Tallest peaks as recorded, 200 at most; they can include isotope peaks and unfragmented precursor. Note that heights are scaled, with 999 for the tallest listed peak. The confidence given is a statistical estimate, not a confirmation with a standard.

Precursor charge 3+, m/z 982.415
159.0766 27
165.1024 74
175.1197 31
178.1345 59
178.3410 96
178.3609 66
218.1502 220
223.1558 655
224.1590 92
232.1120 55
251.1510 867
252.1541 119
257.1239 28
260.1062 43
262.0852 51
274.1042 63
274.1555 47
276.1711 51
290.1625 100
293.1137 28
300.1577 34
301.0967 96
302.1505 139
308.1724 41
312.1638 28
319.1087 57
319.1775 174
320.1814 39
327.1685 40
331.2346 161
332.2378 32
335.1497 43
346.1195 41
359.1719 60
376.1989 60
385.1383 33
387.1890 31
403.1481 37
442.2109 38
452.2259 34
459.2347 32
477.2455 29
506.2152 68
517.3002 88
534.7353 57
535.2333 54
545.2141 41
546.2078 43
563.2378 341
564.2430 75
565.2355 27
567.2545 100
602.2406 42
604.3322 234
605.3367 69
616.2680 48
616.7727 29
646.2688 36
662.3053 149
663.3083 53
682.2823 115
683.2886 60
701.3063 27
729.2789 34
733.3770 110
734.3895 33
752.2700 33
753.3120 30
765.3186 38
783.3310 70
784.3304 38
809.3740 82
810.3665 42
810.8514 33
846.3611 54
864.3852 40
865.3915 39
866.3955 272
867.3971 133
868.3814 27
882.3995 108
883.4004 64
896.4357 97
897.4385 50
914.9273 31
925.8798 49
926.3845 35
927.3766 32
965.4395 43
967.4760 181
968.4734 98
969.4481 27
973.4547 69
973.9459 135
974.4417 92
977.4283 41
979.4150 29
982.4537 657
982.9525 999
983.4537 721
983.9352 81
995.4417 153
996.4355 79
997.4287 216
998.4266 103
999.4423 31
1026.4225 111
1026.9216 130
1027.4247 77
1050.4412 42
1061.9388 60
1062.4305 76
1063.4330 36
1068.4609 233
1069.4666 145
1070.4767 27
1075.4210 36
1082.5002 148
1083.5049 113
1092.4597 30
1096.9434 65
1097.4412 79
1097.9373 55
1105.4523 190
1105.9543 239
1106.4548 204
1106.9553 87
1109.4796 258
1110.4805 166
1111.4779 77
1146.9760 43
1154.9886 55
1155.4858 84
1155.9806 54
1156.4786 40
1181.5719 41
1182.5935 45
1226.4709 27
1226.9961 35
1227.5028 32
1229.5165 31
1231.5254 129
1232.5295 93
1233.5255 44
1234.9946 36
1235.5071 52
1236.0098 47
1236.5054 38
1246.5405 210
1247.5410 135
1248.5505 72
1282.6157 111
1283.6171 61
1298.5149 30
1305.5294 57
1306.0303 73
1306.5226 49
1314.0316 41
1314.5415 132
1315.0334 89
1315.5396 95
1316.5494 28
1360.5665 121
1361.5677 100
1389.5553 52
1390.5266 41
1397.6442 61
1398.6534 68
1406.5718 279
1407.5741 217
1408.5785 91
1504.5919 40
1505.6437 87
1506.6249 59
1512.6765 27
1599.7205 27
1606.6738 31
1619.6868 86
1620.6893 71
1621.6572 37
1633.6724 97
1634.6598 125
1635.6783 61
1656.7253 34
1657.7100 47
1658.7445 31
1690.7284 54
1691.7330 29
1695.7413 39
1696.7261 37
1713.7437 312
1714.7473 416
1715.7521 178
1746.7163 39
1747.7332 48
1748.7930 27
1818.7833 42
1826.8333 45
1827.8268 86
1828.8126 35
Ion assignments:
- 175.12: y1 +R
- 335.15: y2 +C(+57.02)
- 506.22: y4 +GN
- 563.24: y5 +G
- 662.31: y6 +V
- 809.37: y7 +F
- 866.40: y8 +G
- 995.44: y9 +E
- 1109.48: y10 +N
- 1246.54: y11 +H
- 1406.57: y12 +C(+57.02)
- 1505.64: y13 +V
- 1619.69: y14 +N
- 1690.73: y15 +A
- 925.88: y16 2+ +C(+57.02)
- 1026.42: y18 2+ +SN
- 1061.94: y19 2+ +A
- 1105.45: y20 2+ +S
- 1154.99: y21 2+ +V
- 1234.99: y22 2+ +C(+57.02)
- 1314.03: y24 2+ +GT
- 319.18: b2 +FK(+43.01)
- 376.20: b3 +G
- 477.25: b4 +T
- 546.21: y5-NH3
- 977.43: y9-H2O
- 1092.46: y10-NH3
- 1229.52: y11-NH3
- 1389.56: y12-NH3
- 1096.94: y20-NH3 2+
- 1305.53: y24-NH3 2+
- 302.15: b2-NH3
- 359.17: b3-NH3
- 459.23: b4-H2O
- 301.10: int(GTC(+57.02)-H2O)
- 319.11: int(GTC(+57.02))
- 346.12: int(NC(+57.02)A)
- 320.18: b2 isotope
- 564.24: y5 isotope
- 663.31: y6 isotope
- 867.40: y8 isotope
- 926.38: y16 2+ isotope
- 1026.92: y18 2+ isotope
- 1027.42: y18 2+ 2nd isotope
- 1097.44: y20-NH3 2+ isotope
- 1097.94: y20-NH3 2+ 2nd isotope
- 1105.95: y20 2+ isotope
- 1106.45: y20 2+ 2nd isotope
- 1106.96: y20 2+ 3rd isotope
- 1110.48: y10 isotope
- 1111.48: y10 2nd isotope
- 1155.49: y21 2+ isotope
- 1155.98: y21 2+ 2nd isotope
- 1156.48: y21 2+ 3rd isotope
- 1235.51: y22 2+ isotope
- 1236.01: y22 2+ 2nd isotope
- 1236.51: y22 2+ 3rd isotope
- 1247.54: y11 isotope
- 1248.55: y11 2nd isotope
- 1306.03: y24-NH3 2+ isotope
- 1306.52: y24-NH3 2+ 2nd isotope
- 1407.57: y12 isotope
- 1408.58: y12 2nd isotope
- 1620.69: y14 isotope
- 1691.73: y15 isotope
Leading candidate: FK(+43.01)GTC(+57.02)VSASNC(+57.02)ANVC(+57.02)HNEGFVGGNC(+57.02)R, probability 0.85 / (+43.01)-FKGTC(+57.02)VSASNC(+57.02)ANVC(+57.02)HNEGFVGGNC(+57.02)R, probability 0.05
The fragments leave the site open.
Monoisotopic mass: 2944.2221 Da; Matched intensity: 32%; Bond coverage: 22 of 25; From protein: Defensin-like protein 2 (PDF2.2, Q39182); Location: 40-65; Protein's organism: Arabidopsis thaliana; Residues whose order the peaks leave open: F1-K2, S9-N10, G23-N24

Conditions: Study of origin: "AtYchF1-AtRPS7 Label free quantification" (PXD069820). The analysed material came from Arabidopsis thaliana. The sample: material: whole seedlings; time: 11 days old. The enzyme used for digestion was trypsin. The spectra come from Orbitrap Fusion Lumos, and fragmentation was by HCD.